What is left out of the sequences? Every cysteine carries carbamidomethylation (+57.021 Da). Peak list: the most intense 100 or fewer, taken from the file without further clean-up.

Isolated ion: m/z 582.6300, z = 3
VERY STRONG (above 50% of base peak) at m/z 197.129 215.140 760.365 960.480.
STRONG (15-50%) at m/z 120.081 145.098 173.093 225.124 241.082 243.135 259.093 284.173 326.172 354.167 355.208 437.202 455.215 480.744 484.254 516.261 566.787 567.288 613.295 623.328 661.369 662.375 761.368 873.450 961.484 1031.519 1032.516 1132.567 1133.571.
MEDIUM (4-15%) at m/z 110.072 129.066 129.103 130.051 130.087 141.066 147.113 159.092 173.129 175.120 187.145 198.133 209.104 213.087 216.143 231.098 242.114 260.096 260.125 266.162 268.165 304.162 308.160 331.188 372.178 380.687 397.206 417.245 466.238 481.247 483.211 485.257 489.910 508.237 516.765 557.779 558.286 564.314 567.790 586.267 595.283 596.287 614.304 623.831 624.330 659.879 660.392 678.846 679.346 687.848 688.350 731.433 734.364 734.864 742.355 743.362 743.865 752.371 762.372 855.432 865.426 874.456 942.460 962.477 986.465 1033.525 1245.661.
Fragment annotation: y1 147.11, y2 284.17, y3 355.21, y4 484.25, y5 613.30, y6 760.37, y6(2+) 380.69, y7 873.45, y8 960.48, y8(2+) 480.74, y9 1031.52, y9(2+) 516.26, y10 1132.57, y10(2+) 566.79, y11 1245.66, y11(2+) 623.33, y12(2+) 687.85, y13(2+) 752.37, b2 243.14, b3 372.18, y1-H2O 129.10, y1-NH3 130.09, y2-H2O 266.16, y4-H2O 466.24, y5-H2O 595.28, y6-H2O 742.36, y7-H2O 855.43, y10-H2O(2+) 557.78, y12-H2O(2+) 678.85, y13-H2O(2+) 743.36, b2-H2O 225.12, b3-H2O 354.17, b4-H2O 483.21, a2 215.14, internal TA-CO 145.10, internal TA 173.09, internal AH 209.10, internal EE-CO 231.10, internal EE-H2O 241.08, internal TAS-H2O 242.11, internal EE 259.09, internal TAS 260.13, imm H 110.07, imm F 120.08, a2 isotope 216.14, internal EE isotope 260.10, y8(2+) isotope 481.25, y4 isotope 485.26, y9(2+) isotope 516.77, y10-H2O(2+) isotope 558.29, y10(2+) isotope 567.29, y10(2+) 2nd isotope 567.79, y5-H2O isotope 596.29, y11(2+) isotope 623.83, y11(2+) 2nd isotope 624.33, y12-H2O(2+) isotope 679.35, y12(2+) isotope 688.35, y13-H2O(2+) isotope 743.87, y6 isotope 761.37, y6 2nd isotope 762.37, y7 isotope 874.46, y8 isotope 961.48, y9 isotope 1032.52, y9 2nd isotope 1033.53, y10 isotope 1133.57
Match: ELEELTASLFEEAHK - 0.90
Molecular formula: C77H120N18O28
Monoisotopic mass: 1744.8519 Da
Share of listed intensity explained: 75%
Cleavages seen: 13 of 14
Order taken from the database: E1-L2

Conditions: The origin of the sample is Homo sapiens. Fragmented using HCD.